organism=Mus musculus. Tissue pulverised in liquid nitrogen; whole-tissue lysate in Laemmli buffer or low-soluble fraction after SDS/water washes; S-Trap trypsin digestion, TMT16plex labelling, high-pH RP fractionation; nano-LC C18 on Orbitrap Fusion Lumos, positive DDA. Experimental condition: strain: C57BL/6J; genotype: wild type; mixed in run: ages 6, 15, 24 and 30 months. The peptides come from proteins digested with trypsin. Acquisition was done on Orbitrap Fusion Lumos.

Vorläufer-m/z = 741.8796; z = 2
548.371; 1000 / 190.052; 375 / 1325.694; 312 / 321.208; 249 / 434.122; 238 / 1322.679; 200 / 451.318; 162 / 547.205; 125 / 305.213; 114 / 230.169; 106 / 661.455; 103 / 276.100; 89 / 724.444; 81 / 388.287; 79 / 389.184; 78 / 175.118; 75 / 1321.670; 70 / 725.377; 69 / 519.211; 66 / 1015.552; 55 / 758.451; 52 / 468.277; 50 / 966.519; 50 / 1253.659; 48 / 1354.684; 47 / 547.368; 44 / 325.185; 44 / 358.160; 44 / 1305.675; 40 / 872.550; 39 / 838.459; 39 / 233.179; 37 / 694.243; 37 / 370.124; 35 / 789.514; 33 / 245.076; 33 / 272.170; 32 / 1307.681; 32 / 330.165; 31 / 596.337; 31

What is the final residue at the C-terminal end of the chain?
K, that is, lysine.

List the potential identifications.
  [+42.0106]-M[+15.9949]EDIM[+15.9949]QLPK[+304.2071] | 99%

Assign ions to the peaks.
- b(1), 190.052
- int(ED), 245.076
- int(M[+15.9949]Q), 276.100
- tag ion, 305.213
- int(EDI), 358.160
- b(3)-CH4SO, 370.124
- int(IM[+15.9949]Q), 389.184
- b(3), 434.122
- y(1), 451.318
- a(4), 519.211
- b(4), 547.205
- y(2), 548.371
- y(3), 661.455
- b(5), 694.243
- y(4), 789.514
- y(5)-CH4SO, 872.550

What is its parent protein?
Replication protein A 14 kDa subunit (Rpa3, Q9CQ71), residues 1 to 9.